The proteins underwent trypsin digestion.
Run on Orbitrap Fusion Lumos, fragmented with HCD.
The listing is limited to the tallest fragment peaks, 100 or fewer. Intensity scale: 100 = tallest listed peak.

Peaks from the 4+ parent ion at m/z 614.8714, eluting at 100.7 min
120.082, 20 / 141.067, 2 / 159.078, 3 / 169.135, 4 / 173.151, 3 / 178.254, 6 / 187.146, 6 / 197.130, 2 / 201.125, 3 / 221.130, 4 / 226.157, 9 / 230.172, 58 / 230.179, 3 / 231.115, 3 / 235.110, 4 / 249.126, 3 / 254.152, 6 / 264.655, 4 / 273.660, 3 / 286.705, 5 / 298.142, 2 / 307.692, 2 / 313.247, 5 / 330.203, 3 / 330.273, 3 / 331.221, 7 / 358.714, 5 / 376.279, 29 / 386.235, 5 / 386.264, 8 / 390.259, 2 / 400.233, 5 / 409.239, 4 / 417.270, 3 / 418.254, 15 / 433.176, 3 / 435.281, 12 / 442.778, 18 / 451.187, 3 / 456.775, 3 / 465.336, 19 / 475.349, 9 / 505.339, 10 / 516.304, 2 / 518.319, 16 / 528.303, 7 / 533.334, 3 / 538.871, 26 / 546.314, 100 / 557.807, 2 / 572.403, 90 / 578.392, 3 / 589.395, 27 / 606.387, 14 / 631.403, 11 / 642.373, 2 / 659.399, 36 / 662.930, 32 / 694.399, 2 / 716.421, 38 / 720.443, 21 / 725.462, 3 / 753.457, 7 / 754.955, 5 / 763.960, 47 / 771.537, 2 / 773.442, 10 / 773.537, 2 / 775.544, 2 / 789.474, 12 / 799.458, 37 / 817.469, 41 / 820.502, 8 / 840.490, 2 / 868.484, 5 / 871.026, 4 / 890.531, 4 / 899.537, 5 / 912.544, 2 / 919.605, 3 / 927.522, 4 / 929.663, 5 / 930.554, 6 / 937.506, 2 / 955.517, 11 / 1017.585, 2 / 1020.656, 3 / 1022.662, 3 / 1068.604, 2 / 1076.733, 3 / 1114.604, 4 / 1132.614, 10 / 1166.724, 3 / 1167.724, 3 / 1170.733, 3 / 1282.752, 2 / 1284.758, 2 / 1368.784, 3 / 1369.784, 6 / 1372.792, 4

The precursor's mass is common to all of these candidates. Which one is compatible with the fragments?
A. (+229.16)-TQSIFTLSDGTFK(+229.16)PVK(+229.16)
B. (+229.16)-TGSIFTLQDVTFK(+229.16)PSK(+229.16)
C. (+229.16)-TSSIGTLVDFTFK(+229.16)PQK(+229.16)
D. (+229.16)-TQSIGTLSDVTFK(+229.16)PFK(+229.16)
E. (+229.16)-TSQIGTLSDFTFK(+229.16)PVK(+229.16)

(+229.16)-TSQIGTLSDFTFK(+229.16)PVK(+229.16), option E. Ion matches (b and y): 13 for A, 2 for B, 3 for C, 15 for D and 24 for E.

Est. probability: 99%
Annotated peaks:
120.082	immonium F
141.067	internal-GT-H2O
159.078	internal-GT
169.135	internal-PV-CO
197.130	internal-PV
201.125	internal-LS
221.130	internal-FT-CO
230.172	cleaved tag
231.115	internal-FT-H2O
249.126	internal-FT
286.705	y3(2+)
331.221	b1
376.279	y1
390.259	a2
418.254	b2
451.187	internal-SDFT
465.336	y4(2+)
475.349	y2
505.339	internal-FK(+229.16)
518.319	a3
528.303	b3-H2O
538.871	y5(2+)
546.314	b3
572.403	y3
589.395	y6(2+)
606.387	internal-TFK(+229.16)
631.403	a4
642.373	b4-NH3
659.399	b4
662.930	y7(2+)
716.421	b5
720.443	y8(2+)
753.457	internal-FTFK(+229.16)
754.955	y9-H2O(2+)
763.960	y9(2+)
789.474	a6
799.458	b6-H2O
817.469	b6
820.502	y10(2+)
871.026	y11(2+)
890.531	y12-H2O(2+)
899.537	y12(2+)
912.544	b7-H2O
929.663	y4
930.554	b7
1017.585	b8
1076.733	y5
1114.604	b9-H2O
1132.614	b9